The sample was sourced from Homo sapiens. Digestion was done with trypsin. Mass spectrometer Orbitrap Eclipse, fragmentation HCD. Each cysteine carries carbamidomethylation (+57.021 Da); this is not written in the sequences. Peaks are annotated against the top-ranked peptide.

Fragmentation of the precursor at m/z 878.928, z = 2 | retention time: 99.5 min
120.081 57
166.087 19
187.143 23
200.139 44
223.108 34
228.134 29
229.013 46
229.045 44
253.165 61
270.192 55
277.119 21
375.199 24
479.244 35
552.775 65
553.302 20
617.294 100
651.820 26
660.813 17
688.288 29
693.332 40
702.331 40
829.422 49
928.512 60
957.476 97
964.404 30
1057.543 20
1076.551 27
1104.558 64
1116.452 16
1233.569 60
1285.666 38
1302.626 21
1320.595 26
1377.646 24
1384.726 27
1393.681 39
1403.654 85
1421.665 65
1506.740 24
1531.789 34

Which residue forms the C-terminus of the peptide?
It is phenylalanine (F).

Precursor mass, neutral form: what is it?
1755.841 Da [(m/z − 1.00728) × 2].

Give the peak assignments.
[(166.087, "y1 +F"), (223.108, "y2 +G"), (270.192, "b2 +IR"), (553.302, "b5 +PGE"), (829.422, "b7 +FE"), (957.476, "b8 +Q"), (479.244, "b8^2"), (1104.558, "b9 +F"), (552.775, "b9^2"), (1233.569, "b10 +E"), (617.294, "b10^2"), (660.813, "b11^2 +S"), (1421.665, "b12 +T"), (253.165, "b2-NH3"), (1302.626, "b11-H2O"), (651.820, "b11-H2O^2"), (1403.654, "b12-H2O"), (702.331, "b12-H2O^2"), (1076.551, "a9"), (277.119, "EF internal"), (688.288, "PGEFEQ internal"), (120.081, "Imm-F")]

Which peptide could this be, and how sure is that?
IRPGEFEQFESTIGF
Confidence: confident, 99%

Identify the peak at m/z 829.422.
m/z 829.422 is assigned as b7, that is, the first 7 residues (IRPGEFE), charge 1+.

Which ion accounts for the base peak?
The m/z 617.294 peak is b10^2, meaning the first 10 residues (IRPGEFEQFE), charge 2+.